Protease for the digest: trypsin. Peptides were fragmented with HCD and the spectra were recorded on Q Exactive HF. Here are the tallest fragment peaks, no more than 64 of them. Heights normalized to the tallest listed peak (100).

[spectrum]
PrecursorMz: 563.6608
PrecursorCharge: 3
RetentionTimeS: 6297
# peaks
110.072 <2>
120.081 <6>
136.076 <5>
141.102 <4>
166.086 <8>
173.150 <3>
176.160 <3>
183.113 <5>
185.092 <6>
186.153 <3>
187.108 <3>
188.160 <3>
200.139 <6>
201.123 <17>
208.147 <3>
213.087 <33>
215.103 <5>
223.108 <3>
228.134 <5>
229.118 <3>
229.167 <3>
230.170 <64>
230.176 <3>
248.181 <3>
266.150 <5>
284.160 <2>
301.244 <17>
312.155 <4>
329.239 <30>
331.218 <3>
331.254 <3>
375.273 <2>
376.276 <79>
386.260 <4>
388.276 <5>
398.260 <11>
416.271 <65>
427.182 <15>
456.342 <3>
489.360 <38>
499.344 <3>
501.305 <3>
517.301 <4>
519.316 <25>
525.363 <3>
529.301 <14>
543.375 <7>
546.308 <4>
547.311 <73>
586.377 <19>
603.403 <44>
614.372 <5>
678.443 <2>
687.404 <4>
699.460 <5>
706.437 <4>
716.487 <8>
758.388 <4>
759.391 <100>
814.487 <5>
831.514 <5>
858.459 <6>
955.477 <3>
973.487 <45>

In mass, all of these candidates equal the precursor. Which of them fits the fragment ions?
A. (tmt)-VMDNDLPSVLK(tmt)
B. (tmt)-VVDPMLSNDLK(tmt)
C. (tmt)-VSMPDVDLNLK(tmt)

Answer: C

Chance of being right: 99%
Labelled peaks: [(185.09, "int(PD-CO)"), (187.11, "int(DV-CO)"), (200.14, "int(LN-CO)"), (201.12, "int(DL-CO)"), (213.09, "int(PD)"), (215.10, "int(DV)"), (228.13, "int(LN)"), (229.12, "int(DL)"), (230.17, "whole tag"), (301.24, "a1"), (312.16, "int(PDV)"), (329.24, "b1"), (376.28, "y1"), (388.28, "a2"), (398.26, "b2-H2O"), (416.27, "b2"), (427.18, "int(PDVD)"), (489.36, "y2"), (519.32, "a3"), (529.30, "b3-H2O"), (547.31, "b3"), (586.38, "y3-NH3"), (603.40, "y3"), (699.46, "y4-NH3"), (716.49, "y4"), (759.39, "b5"), (814.49, "y5-NH3"), (831.51, "y5"), (858.46, "b6"), (955.48, "b7-H2O"), (973.49, "b7")]